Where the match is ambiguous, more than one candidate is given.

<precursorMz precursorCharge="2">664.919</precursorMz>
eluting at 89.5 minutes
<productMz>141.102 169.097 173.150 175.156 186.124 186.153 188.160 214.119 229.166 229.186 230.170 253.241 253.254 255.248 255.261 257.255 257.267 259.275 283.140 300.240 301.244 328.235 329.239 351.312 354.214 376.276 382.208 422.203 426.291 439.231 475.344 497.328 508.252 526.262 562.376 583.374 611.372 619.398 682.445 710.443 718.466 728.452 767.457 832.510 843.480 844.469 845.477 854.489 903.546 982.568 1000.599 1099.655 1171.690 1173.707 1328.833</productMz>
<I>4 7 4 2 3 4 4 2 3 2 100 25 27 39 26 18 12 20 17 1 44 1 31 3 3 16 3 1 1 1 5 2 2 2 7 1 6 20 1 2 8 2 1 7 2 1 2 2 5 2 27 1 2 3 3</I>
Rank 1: [+229.1629]-VPANVGSVK[+229.1629]
Confidence in the match: 0.99
Competing matches: none close
Modifications: a TMT 6/10/11-plex tag on the N-terminus and a TMT 6/10/11-plex tag on K9
Calculated mass: 1327.8229 Da
Matched intensity: 58%
Bonds covered: 8 of 8
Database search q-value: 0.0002
Neutral mass: 1327.823 Da
Order not fixed by the main ion series: none
Fragment matches:
230.170,cleaved tag
301.244,a1
329.239,b1
1000.599,y8
619.398,y4
283.140,internal-PAN
376.276,y1
718.466,y5
832.510,y6
562.376,y3
611.372,b4
475.344,y2
903.546,y7
1328.833,prec
382.208,internal-PANV
854.489,b7
497.328,b3
526.262,internal-PANVGS
710.443,b5
583.374,a4
439.231,internal-PANVG
767.457,b6
682.445,a5
426.291,b2

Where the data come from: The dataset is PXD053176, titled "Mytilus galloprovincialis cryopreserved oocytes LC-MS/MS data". Material from Mytilus galloprovincialis was analysed. Experimental condition: material: oocytes; multiplexed conditions: seawater control, DMSO 1.5 M, ethylene glycol 1.5 M, each cryoprotectant with flash freezing or monitored slow freezing; fraction: 6. Proteolysis: trypsin. The peptides were measured on LTQ Orbitrap Elite.